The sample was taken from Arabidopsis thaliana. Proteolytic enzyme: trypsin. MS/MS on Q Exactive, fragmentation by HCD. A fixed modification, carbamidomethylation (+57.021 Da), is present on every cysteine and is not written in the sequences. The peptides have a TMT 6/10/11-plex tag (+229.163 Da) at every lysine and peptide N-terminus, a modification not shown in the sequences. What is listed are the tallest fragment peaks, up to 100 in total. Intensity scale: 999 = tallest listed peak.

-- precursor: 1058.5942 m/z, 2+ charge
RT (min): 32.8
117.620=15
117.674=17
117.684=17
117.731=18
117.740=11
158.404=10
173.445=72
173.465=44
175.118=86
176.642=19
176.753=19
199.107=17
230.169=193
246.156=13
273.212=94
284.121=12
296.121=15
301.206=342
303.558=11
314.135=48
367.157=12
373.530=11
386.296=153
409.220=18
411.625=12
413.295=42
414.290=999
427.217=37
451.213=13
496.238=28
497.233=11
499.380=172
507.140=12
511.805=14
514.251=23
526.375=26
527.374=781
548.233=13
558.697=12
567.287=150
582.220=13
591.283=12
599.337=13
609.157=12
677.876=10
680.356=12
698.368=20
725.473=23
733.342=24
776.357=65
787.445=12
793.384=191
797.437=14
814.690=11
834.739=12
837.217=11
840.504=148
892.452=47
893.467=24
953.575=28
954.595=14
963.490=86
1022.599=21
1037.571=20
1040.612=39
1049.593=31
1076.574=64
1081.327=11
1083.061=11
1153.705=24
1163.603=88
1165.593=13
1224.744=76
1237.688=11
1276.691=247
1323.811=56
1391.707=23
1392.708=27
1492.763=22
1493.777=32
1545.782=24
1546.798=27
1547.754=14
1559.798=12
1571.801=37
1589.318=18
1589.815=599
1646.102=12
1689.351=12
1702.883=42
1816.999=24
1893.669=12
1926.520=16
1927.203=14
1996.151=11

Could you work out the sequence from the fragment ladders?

Precursor: m/z 1058.5942; charge: 2+; neutral mass: 2115.174 Da.

y ions, from the C-terminus, starting at water plus a proton (19.018):
y1 175.118: +156.100 = R
y2 246.156: +71.038 = A
y3 409.220: +163.064 = Y
y5 567.287: +158.067 = maybe A + S, or G + T; order not shown
y7 793.384: +226.097 = maybe E + P; order not shown
y8 892.452: +99.068 = V
y9 963.490: +71.038 = A
y10 1076.574: +113.084 = L/I
y11 1163.603: +87.029 = S
y12 1276.691: +113.088 = L/I
y13 1391.707: +115.016 = D
y14 1492.763: +101.056 = T
y15 1589.815: +97.052 = P
y16 1702.883: +113.068 = L/I
From: last y ion; to: whole peptide (MH+); difference: 413.30 = maybe A + L/I, after taking off the terminal +229.16; order not shown

b series | from N-terminus | start H+ (1.007):
b1 301.206: +300.199 = A with the terminal +229.16
b2 414.290: +113.084 = L/I
b3 527.374: +113.084 = L/I
b5 725.473: +198.099 = maybe P + T; order not shown
b6 840.504: +115.031 = D
b7 953.575: +113.071 = L/I
b8 1040.612: +87.037 = S
b9 1153.705: +113.093 = L/I
b10 1224.744: +71.039 = A
b11 1323.811: +99.067 = V

Reading, N- to C-terminus: ALLPTDLSLAV[gap 226.097][gap 158.067]YAR (unresolved stretches are given as masses). Leu and Ile weigh the same, so both are written L.

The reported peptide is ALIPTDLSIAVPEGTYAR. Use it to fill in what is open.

226.097: PE, 226.095 by calculation
158.067: GT, 158.069 by calculation
Calculated mass 2115.178 Da; observed 2115.174 Da.

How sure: 0.99
Labelled peaks: 175.118 is y1, 199.107 is internal PT, 230.169 is cleaved tag, 246.156 is y2, 273.212 is a1, 301.206 is b1, 314.135 is internal PTD, 386.296 is a2, 409.220 is y3, 414.290 is b2, 427.217 is internal IPTD, 499.380 is a3, 514.251 is internal PTDLS, 527.374 is b3, 548.233 is internal PEGTY, 567.287 is y5, 725.473 is b5, 776.357 is y7-NH3, 793.384 is y7, 840.504 is b6, 892.452 is y8, 953.575 is b7, 963.490 is y9, 1022.599 is b8-H2O, 1040.612 is b8, 1049.593 is precursor-H2O++, 1076.574 is y10, 1153.705 is b9, 1163.603 is y11, 1224.744 is b10, 1276.691 is y12, 1323.811 is b11, 1391.707 is y13, 1392.708 is y13 isotope, 1492.763 is y14, 1493.777 is y14 isotope, 1571.801 is y15-H2O, 1589.815 is y15, 1702.883 is y16